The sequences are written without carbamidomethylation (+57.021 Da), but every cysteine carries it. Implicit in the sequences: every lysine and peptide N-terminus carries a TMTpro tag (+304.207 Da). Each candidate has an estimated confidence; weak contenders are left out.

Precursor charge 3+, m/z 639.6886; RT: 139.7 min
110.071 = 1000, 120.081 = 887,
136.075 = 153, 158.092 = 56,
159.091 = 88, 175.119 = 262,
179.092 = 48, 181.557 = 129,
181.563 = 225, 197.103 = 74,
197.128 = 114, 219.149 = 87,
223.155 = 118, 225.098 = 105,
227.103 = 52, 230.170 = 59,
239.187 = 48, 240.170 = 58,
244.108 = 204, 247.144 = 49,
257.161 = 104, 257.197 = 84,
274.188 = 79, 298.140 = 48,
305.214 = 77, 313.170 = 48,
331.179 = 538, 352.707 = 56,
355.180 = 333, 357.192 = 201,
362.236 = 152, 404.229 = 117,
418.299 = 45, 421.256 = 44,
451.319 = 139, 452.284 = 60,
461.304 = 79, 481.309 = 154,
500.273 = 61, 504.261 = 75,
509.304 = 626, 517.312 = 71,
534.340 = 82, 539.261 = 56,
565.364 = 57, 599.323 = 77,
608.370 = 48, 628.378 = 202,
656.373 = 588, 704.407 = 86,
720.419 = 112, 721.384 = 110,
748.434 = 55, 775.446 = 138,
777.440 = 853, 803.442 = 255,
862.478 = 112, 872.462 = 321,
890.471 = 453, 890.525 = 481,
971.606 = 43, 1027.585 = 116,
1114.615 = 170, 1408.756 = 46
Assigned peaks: 175.119 -> y1 +R, 274.188 -> y2 +V, 421.256 -> y3 +F, 534.340 -> y4 +L, 720.419 -> y5 +W, 777.440 -> y6 +G, 890.525 -> y7 +I, 1027.585 -> y8 +H, 1114.615 -> y9 +S, 1408.756 -> y11 +FF, 362.236 -> b1 +G, 509.304 -> b2 +F, 656.373 -> b3 +F, 803.442 -> b4 +F, 890.471 -> b5 +S, 599.323 -> b8²⁺ +HIG, 158.092 -> y1-NH3, 257.161 -> y2-NH3, 404.229 -> y3-NH3, 517.312 -> y4-NH3, 872.462 -> b5-H2O, 481.309 -> a2, 628.378 -> a3, 775.446 -> a4, 862.478 -> a5, 197.103 -> internal SH-CO, 219.149 -> internal FV-CO, 225.098 -> internal SH, 244.108 -> internal GW, 247.144 -> internal FV, 357.192 -> internal IGW, 504.261 -> internal GWLF, 110.071 -> immonium H, 120.081 -> immonium F, 159.091 -> immonium W, 305.214 -> whole tag
Leading candidate: GFFFSHIGWLFVR (0.99)
Modified residues: only the fixed ones
Molecular formula: C91[13C]7H134N20[15N]2O18
Calculated monoisotopic mass: 1916.0422 Da
Precursor error: +0.9 ppm
Share of listed intensity explained: 74%
Backbone bonds with an ion: 12 of 12
Protein match: Stearoyl-CoA desaturase 5 (SCD5, Q86SK9)
Order not fixed by the main ion series: none

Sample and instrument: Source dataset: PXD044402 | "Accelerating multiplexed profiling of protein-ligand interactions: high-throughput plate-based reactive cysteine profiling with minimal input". Biological source: Homo sapiens. Sample details: strain: HEK293T; material: cell lysate; extract: DBIA-labelled cysteine peptides, streptavidin enrichment. The peptides result from digestion with trypsin. The peptide ions were fragmented by HCD; the mass spectrometer was Orbitrap Eclipse.